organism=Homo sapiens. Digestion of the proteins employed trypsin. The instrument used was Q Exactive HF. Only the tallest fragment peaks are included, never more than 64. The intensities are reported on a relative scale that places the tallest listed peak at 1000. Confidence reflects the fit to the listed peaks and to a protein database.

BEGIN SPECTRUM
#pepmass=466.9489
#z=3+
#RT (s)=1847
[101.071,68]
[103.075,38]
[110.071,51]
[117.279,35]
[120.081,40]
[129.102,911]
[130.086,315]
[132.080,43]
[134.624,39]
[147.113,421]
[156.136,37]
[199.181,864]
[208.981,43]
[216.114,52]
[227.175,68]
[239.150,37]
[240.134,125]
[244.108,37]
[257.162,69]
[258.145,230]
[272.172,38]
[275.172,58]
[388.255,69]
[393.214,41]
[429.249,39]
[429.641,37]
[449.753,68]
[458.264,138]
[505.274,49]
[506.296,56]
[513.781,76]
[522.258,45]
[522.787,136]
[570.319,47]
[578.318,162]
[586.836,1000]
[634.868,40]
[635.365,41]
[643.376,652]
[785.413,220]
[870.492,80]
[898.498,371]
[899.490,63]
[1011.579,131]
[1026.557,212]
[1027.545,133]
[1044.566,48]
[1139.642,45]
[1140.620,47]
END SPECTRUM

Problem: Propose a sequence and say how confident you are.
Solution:
#1 IIKERELELQK | 90%
#2 IIKEREELLQK | 5%

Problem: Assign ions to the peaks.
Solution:
147.113	y1
275.172	y2
388.255	y3
458.264	y7 2+
1044.566	y8
522.787	y8 2+
586.836	y9 2+
643.376	y10 2+
227.175	b2
1011.579	b8
506.296	b8 2+
129.102	y1-H2O
130.086	y1-NH3
257.162	y2-H2O
258.145	y2-NH3
898.498	y7-NH3
449.753	y7-NH3 2+
1026.557	y8-H2O
1027.545	y8-NH3
513.781	y8-H2O 2+
578.318	y9-NH3 2+
634.868	y10-NH3 2+
199.181	a2
101.071	Q immonium
635.365	y10-NH3 2+ isotope

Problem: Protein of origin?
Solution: Spectrin alpha chain, non-erythrocytic 1 (SPTAN1, Q13813), residues 2185 to 2195.

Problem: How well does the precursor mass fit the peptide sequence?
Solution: The mass error is +0.5 ppm, as the calculated m/z is 466.9487.

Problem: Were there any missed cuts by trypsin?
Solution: 2, located after K3 and R5.

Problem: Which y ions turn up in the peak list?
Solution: y1, y2, y3, y7, y8, y9 and y10.